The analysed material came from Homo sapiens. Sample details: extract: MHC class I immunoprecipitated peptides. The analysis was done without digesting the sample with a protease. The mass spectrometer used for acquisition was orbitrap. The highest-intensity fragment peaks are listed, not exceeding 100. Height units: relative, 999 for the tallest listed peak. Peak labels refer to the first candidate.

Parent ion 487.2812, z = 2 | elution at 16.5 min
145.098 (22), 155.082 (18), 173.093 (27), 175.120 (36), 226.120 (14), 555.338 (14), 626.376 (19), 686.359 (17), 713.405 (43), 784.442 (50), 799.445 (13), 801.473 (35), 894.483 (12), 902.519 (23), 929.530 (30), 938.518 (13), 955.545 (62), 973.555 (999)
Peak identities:
145.098  a2
155.082  b2-H2O
173.093  b2
175.120  y1
226.120  b3-H2O
555.338  y4-NH3
626.376  y5-NH3
686.359  b7
713.405  y6-NH3
784.442  y7-NH3
799.445  b8
801.473  y7
902.519  y8
973.555  prec
Potential peptides:
* ATASAQRIR (99%)
PTMs: none
Molecular formula: C39H72N16O13
Theoretical neutral mass: 972.5465 Da
Error: +1.4 ppm
Intensity explained: 92%
Bonds covered: 4 of 8
Protein: Vacuolar protein sorting-associated protein 18 homolog (VPS18, Q9P253)
Position in protein: 826-834
Protein's organism: Homo sapiens
Residues whose order the peaks leave open: A3-R7